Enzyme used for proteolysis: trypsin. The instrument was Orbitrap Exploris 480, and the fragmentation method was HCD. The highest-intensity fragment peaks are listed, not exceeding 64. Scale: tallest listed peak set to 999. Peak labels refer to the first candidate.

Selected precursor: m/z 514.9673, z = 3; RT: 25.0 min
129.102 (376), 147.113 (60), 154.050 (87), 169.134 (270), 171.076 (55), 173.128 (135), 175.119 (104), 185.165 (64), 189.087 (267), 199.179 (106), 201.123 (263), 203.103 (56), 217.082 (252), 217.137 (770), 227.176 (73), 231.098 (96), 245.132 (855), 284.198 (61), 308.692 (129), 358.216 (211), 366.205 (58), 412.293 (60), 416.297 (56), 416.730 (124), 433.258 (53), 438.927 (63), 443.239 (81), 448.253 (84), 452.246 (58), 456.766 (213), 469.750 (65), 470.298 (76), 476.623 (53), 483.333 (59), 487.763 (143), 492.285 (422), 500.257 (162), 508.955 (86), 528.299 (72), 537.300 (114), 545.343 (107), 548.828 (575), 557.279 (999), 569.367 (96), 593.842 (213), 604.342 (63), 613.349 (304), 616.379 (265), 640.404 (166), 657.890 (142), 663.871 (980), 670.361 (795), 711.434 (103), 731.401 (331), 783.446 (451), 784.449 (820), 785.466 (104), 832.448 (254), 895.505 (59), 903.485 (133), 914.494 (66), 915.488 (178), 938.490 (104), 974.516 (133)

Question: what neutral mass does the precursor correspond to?
By the relation M = (m/z − 1.00728) × 3, M is 1541.880 Da.

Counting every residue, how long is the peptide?
14 residues in total.

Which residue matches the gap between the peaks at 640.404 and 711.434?
The observed gap, 71.030, agrees with the residue mass of alanine (A), 71.037.

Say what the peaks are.
147.113: y1+
416.297: y3+
545.343: y4+
616.379: y5+
308.692: y5++
731.401: y6+
366.205: y6++
832.448: y7+
416.730: y7++
903.485: y8+
452.246: y8++
974.516: y9+
487.763: y9++
537.300: y10++
593.842: y11++
657.890: y12++
438.927: y12+++
476.623: y13+++
470.298: b4+
569.367: b5+
640.404: b6+
711.434: b7+
129.102: y1-H2O+
443.239: y8-H2O++
528.299: y10-H2O++
201.123: a2+
508.955: precursor-H2O+++
284.198: int. LVA
412.293: int. KLVA

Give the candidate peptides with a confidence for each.
DLKLVAATDAERLK, probability 0.99
Further peaks fit a co-eluting peptide: IMILGGGPNR, 2+, precursor 514.29. Ions: y1+ 175.119, b2+ 245.132, b3+ 358.216, y5+ 500.257, y6+ 557.279, y7+ 670.361, y8+ 783.446